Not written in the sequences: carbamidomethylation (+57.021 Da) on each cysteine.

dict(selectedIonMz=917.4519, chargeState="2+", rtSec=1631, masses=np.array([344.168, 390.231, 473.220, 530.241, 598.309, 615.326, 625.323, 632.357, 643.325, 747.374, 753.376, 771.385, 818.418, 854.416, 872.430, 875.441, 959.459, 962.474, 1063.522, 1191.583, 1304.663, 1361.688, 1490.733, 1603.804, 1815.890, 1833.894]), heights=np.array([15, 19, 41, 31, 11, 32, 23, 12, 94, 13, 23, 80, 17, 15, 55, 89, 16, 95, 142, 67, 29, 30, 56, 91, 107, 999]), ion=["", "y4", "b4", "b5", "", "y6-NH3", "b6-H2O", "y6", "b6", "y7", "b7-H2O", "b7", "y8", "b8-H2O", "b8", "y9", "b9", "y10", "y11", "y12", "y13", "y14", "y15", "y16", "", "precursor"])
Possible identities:
#1 TELEGLQTSGADEITAAK 99%
Precursor error: -6.1 ppm
Intensity explained: 94%
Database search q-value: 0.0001
From protein: Uncharacterized protein (PDIGIT_LOCUS7175, A0A9W4UFV2)
Taxon: Periconia digitata
Neutral mass: 1832.889 Da
Peptide ends: one end was not made by the enzyme

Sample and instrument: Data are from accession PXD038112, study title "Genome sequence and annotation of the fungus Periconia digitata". Organism(s): Periconia digitata. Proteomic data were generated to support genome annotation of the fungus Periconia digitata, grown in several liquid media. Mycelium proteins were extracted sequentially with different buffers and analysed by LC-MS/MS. Experimental condition: strain: Y3 (CNCM I-4278); material: mycelium. Digest: trypsin. Mass spectrometer used: timsTOF Pro.